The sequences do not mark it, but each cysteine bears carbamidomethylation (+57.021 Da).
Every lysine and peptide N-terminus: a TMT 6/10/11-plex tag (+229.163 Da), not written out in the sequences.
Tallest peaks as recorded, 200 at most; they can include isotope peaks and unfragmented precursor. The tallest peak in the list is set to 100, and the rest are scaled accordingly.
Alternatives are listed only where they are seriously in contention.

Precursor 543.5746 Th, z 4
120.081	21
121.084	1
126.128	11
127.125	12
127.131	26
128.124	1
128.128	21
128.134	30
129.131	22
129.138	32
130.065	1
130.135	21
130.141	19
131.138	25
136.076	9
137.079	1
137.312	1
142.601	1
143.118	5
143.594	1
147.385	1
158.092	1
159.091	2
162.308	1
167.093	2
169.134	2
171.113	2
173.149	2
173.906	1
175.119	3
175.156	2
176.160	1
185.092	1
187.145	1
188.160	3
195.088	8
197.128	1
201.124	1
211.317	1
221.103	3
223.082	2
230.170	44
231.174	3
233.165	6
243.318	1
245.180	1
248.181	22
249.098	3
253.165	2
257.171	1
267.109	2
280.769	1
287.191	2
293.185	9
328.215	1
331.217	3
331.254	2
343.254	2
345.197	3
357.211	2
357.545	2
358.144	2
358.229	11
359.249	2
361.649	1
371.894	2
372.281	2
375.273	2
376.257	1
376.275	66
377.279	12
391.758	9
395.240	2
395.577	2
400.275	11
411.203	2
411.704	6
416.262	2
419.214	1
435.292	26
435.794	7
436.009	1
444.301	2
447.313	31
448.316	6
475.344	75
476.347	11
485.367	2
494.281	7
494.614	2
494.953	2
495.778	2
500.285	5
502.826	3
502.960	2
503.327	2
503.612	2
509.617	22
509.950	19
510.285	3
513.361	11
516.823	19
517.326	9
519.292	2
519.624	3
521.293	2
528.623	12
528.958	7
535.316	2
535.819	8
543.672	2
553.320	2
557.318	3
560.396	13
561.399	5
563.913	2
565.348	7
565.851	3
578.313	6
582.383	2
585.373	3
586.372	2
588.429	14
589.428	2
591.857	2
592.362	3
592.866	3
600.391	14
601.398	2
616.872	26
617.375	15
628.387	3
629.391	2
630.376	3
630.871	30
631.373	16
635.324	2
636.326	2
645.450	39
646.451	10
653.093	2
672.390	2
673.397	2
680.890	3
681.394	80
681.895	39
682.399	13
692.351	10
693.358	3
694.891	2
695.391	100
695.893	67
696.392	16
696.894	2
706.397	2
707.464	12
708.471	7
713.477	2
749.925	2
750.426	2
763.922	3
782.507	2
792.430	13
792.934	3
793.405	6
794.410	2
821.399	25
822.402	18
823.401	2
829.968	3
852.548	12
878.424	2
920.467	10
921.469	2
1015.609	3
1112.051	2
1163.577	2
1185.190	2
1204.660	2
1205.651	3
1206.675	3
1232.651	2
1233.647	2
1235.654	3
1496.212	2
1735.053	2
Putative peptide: GLLSIRYPMEHGIVK (firm, 99%)
Modifications: only the fixed ones; Chemical formula: C94[13C]8H169N23[15N]2O24S; Error: -0.4 ppm; Intensity explained: 62%; Bond coverage: 14 of 14; Protein: Alpha-centractin (ACTR1A, P61163); Position in protein: 67-81; Taxon: Homo sapiens; Measured neutral mass: 2170.269 Da; Order taken from the database: none
Matched peaks: {"695.391": "b10(2+)", "475.344": "y2", "695.893": "b10(2+) M+1", "376.275": "y1", "230.170": "whole tag", "645.450": "y4", "129.138": "tag reporter", "128.134": "tag reporter", "630.871": "b9(2+)", "435.292": "b6(2+)", "127.131": "tag reporter", "131.138": "tag reporter", "129.131": "tag reporter", "509.617": "b11(3+)", "130.135": "tag reporter", "128.128": "tag reporter", "509.950": "b11(3+) M+1", "516.823": "b7(2+)", "130.141": "tag reporter", "631.373": "b9(2+) M+1", "696.392": "b10(2+) M+2", "588.429": "y3", "600.391": "b4", "792.430": "b12(2+)", "528.623": "b12(3+)", "127.125": "tag reporter", "377.279": "y1 M+1", "852.548": "b6-17", "400.275": "b2", "476.347": "y2 M+1", "513.361": "b3", "126.128": "tag reporter", "646.451": "y4 M+1", "517.326": "b7(2+) M+1", "391.758": "y5(2+)", "136.076": "imm Y", "195.088": "internal-HG", "528.958": "b12(3+) M+1", "435.794": "b6(2+) M+1", "565.348": "b8(2+)", "143.118": "internal-GI-28", "231.174": "whole tag M+1", "565.851": "b8(2+) M+1", "510.285": "b11(3+) M+2", "763.922": "b11(2+)", "792.934": "b12(2+) M+1", "249.098": "internal-EH-18", "1015.609": "b7-17", "829.968": "y12(2+)", "589.428": "y3 M+1", "601.398": "b4 M+1", "696.894": "b10(2+) M+3", "358.144": "internal-PME", "267.109": "internal-EH", "713.477": "b5", "372.281": "a2", "287.191": "b1", "171.113": "internal-GI", "167.093": "internal-HG-28", "782.507": "y5", "582.383": "b4-18", "485.367": "a3", "359.249": "y1-17", "128.124": "tag reporter", "201.124": "internal-LS", "137.079": "imm Y M+1"}

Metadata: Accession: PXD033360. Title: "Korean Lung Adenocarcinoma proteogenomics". Sample origin: Homo sapiens. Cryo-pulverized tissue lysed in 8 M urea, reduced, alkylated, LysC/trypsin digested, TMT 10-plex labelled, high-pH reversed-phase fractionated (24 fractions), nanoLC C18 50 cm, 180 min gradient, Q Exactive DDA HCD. Conditions of this sample: material: lung tissue; clinical group: never-smoker lung adenocarcinoma without EGFR or ALK alteration; extract: tryptic peptides, high-pH reversed-phase fraction, global proteome; fraction: 2. Digestion: trypsin. The spectra come from Q Exactive, and fragmentation was by HCD.